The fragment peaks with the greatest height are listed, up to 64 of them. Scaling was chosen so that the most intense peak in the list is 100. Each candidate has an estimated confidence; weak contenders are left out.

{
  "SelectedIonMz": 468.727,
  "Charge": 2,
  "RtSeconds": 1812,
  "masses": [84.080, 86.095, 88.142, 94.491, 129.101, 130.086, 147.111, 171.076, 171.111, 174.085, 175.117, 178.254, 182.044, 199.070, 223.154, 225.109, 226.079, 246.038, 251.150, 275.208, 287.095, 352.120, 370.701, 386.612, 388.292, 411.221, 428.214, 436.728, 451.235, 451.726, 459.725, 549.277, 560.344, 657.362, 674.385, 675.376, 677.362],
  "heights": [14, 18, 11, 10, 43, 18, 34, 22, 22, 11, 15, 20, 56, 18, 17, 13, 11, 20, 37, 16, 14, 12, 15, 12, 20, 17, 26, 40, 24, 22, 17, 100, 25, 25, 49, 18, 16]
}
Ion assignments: 147.11 = y1+; 275.21 = y2+; 388.29 = y3+; 560.34 = y5+; 674.39 = y6+; 411.22 = y7++; 129.10 = y1-H2O+; 130.09 = y1-NH3+; 657.36 = y6-NH3+; 436.73 = p-CH4SO++; 459.73 = p-H2O++; 84.08 = imm. K-NH3; 86.10 = imm. L/I
Possible identities: {"DM(ox)NGDLKK": "almost certain"}
PTMs: oxidation on M2 | Elemental formula: C37H65N11O15S | Theoretical neutral mass: 935.4382 Da | Explained intensity: 38% | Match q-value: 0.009

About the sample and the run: Sample details: organism: Saccharomyces cerevisiae. The protein sample was treated with trypsin for digestion. Fragmentation was done with HCD.